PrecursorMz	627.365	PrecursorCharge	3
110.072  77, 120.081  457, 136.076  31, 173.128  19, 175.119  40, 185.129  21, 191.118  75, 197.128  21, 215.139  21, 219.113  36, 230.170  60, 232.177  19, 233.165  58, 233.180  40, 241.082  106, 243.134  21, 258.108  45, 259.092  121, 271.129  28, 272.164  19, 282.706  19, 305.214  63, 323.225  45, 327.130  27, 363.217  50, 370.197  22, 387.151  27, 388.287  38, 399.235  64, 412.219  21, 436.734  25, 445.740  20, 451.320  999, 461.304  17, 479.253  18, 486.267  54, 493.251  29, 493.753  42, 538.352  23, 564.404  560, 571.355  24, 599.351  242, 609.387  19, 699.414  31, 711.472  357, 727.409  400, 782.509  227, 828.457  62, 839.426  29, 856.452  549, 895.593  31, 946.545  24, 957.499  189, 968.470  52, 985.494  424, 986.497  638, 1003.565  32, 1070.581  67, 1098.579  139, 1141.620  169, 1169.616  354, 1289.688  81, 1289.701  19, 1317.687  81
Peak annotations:
y1 +K(+304.21) 451.320
y2 +L 564.404
y2²⁺ 282.706
y3 +F 711.472
y4 +A 782.509
y5 +I 895.593
b3 +RIE 399.235
b4 +S 486.267
b5 +L 599.351
b6 +Q 727.409
b7 +E 856.452
b8 +E 985.494
b8²⁺ 493.251
b9 +I 1098.579
b10 +A 1169.616
b3-H2O²⁺ 191.118
b7-NH3 839.426
b8-NH3 968.470
a5 571.355
a6 699.414
a7 828.457
a8 957.499
a9 1070.581
a10 1141.620
int IA 185.129
int IE-CO 215.139
int AF 219.113
int EE-H2O 241.082
int IE 243.134
int QE 258.108
int EE 259.092
int QEE 387.151
imm. F 120.081
whole tag 305.214
Rank 1: RIESLQEEIAFLK(+304.21) [0.99]
Monoisotopic mass: 1879.0740 Da | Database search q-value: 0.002 | Protein match: Desmin (DES, A0A9F2KTA2) | Residues: 217-229

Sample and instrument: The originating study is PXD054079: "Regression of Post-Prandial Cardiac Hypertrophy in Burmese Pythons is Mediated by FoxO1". The origin of the sample is Python bivittatus. Conditions of this sample: material: heart ventricle tissue; mixed: pooled feeding timepoints (TMT multiplex). Digestion enzyme: trypsin. The instrument in this experiment was Q Exactive HF-X. Note that fragments of known charge are reported as if singly charged.